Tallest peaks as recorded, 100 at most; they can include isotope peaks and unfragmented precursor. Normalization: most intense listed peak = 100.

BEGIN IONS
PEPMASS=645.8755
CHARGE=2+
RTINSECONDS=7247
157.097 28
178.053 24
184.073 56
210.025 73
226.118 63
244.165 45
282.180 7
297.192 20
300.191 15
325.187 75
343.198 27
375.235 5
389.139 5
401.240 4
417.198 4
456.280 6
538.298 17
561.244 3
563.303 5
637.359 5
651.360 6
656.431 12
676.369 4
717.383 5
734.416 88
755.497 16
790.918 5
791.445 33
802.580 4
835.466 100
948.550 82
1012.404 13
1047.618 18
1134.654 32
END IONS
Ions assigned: 157.097 (b1); 226.118 (b2-H2O); 282.180 (internal SVI-H2O); 300.191 (internal SVI); 325.187 (b3-H2O); 343.198 (b3); 375.235 (y3); 401.240 (internal SVIT); 456.280 (b4); 538.298 (y4); 734.416 (y6); 835.466 (y7); 948.550 (y8); 1047.618 (y9); 1134.654 (y10)
Proposed peptide: [Carbamyl]-ISVITPVYSIR, 90%
Chemical formula: C59H99N15O17 | Precursor error: +1.6 ppm | Matched intensity: 63% | Bonds covered: 7 of 10 | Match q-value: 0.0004 | Observed mass: 1289.736 Da | Residues the ladder does not order: P6-V7, S9-R11

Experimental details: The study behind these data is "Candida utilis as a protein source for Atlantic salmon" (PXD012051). The sample derives from Salmo salar. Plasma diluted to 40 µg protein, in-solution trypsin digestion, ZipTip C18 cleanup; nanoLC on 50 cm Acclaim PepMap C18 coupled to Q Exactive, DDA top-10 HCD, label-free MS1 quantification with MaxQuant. Recorded for this sample: material: blood plasma. Proteins were subjected to digestion with trypsin. The measurements were made on Q Exactive.